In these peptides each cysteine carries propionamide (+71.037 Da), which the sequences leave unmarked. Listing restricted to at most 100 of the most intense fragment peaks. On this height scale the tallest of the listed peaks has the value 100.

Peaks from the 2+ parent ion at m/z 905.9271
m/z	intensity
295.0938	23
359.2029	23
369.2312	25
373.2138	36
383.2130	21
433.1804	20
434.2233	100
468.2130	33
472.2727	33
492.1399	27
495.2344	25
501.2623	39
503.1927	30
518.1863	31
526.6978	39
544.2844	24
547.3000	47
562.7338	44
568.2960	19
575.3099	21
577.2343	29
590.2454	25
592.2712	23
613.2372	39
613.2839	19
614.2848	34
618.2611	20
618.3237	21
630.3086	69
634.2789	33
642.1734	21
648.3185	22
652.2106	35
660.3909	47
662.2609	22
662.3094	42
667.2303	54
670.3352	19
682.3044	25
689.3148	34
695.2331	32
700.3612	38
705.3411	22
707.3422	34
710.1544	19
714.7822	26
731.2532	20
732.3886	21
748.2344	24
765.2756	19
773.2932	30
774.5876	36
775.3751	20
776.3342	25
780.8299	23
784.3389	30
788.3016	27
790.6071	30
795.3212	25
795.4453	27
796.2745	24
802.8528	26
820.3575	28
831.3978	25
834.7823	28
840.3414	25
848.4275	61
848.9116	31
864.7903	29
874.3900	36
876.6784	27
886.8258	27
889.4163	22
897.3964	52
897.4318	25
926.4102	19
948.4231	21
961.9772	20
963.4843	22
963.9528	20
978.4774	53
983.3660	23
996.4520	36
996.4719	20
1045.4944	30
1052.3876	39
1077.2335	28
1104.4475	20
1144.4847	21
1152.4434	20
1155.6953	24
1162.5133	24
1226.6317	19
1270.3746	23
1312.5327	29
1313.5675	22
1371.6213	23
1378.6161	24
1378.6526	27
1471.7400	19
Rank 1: unidentified
Neutral mass: 1809.840 Da

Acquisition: Sample: Homo sapiens. Conditions of this sample: material: cerebral cortex; clinical group: Alzheimer disease; extract: sarkosyl-insoluble fraction. Protease used: trypsin. The spectra were recorded on timsTOF Pro.